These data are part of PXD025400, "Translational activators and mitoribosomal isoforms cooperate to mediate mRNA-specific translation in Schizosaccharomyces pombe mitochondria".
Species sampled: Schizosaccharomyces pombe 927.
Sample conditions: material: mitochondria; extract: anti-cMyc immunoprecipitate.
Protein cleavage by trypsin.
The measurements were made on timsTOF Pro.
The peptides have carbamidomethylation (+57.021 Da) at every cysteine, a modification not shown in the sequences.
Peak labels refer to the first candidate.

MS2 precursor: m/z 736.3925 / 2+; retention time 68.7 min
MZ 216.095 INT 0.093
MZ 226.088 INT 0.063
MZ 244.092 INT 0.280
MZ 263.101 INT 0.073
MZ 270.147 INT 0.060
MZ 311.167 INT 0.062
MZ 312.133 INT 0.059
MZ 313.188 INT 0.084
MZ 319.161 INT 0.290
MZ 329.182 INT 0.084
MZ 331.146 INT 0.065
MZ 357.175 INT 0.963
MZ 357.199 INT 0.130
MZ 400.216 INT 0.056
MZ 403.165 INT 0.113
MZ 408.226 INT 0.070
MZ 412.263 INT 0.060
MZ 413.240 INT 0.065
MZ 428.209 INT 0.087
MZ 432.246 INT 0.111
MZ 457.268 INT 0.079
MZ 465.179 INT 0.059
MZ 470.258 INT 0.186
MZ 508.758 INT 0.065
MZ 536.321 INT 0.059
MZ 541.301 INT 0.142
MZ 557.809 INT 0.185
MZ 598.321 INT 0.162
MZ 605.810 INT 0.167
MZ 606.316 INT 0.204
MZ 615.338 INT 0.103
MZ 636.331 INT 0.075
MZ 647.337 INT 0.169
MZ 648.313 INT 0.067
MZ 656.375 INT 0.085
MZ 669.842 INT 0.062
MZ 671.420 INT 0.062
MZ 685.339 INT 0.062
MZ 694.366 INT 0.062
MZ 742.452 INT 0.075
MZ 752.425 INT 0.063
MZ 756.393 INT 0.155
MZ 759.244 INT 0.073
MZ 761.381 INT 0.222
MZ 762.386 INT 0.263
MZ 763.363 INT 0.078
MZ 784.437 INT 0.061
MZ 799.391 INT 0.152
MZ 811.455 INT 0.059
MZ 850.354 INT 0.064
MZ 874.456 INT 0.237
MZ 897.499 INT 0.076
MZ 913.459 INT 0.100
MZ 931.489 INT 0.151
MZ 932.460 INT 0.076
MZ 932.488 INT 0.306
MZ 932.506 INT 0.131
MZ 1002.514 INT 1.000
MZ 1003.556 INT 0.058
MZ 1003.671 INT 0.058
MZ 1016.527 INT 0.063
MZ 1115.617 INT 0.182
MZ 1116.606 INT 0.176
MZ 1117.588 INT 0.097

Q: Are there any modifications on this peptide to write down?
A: The answer is no.

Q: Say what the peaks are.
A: 216.095 [a2], 244.092 [b2], 319.161 [y3], 329.182 [a3], 357.175 [b3], 432.246 [y4], 470.258 [b4], 541.301 [b5], 598.321 [b6], 647.337 [y6], 694.366 [b7-NH3], 761.381 [y7], 874.456 [y8], 913.459 [y9-H2O], 931.489 [y9], 1002.514 [y10], 1115.617 [y11]

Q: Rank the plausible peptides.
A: {"NELIAGINNTIDGK": "confident"}

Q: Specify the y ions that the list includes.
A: y3, y4, y6, y7, y8, y9, y10 and y11.

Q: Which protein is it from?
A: Membrane glycoprotein spo14 (spo14, Q10659), residues 80 to 93.

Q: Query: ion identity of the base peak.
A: It is y10 at m/z 1002.514: the last 10 residues (AGINNTIDGK), charge 1+.

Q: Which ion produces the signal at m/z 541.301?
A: m/z 541.301, ion b5, the first 5 residues (NELIA), charge 1+.